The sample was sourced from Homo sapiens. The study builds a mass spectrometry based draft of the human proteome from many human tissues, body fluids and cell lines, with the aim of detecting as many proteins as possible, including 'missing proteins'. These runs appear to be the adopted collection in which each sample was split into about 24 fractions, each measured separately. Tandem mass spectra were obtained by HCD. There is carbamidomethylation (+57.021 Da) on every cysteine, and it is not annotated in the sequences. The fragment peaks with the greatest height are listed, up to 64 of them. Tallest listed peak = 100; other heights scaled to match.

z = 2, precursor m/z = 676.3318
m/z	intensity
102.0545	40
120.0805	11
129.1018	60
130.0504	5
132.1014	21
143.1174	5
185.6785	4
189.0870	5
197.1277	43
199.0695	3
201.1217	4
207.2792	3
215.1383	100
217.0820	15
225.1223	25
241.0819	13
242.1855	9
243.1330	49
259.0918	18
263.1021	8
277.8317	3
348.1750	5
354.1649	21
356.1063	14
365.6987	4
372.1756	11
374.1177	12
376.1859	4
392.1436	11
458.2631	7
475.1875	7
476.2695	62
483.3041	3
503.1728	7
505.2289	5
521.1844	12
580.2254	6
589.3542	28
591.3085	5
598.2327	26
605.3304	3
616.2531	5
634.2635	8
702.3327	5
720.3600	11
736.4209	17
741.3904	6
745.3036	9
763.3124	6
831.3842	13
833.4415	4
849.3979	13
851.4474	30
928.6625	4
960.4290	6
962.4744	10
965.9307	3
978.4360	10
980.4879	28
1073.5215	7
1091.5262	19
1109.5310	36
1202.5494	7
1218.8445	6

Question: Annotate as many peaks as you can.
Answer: y1+ +L 132.1014 | y3+ +SE 348.1750 | y4+ +K 476.2695 | y5+ +I 589.3542 | y6+ +F 736.4209 | y7+ +D 851.4474 | y8+ +E 980.4879 | y9+ +E 1109.5310 | b2+ +EL 243.1330 | b3+ +E 372.1756 | b6+ +EDF 763.3124 | b9+ +IKS 1091.5262 | y4-H2O+ 458.2631 | y7-H2O+ 833.4415 | y8-H2O+ 962.4744 | b2-H2O+ 225.1223 | b3-H2O+ 354.1649 | b5-H2O+ 598.2327 | b6-H2O+ 745.3036 | b10-H2O+ 1202.5494 | a1+ 102.0545 | a2+ 215.1383 | int SE-CO 189.0870 | int SE-H2O 199.0695 | int SE 217.0820 | int EE-H2O 241.0819 | int IK 242.1855 | int EE 259.0918 | int DF 263.1021 | int EED-H2O 356.1063 | int EED 374.1177 | int DFI 376.1859 | int EDF 392.1436 | int EDFI 505.2289 | int EEDF 521.1844 | F immonium 120.0805

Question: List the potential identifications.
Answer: ELEEDFIKSEL
How sure: high, 99%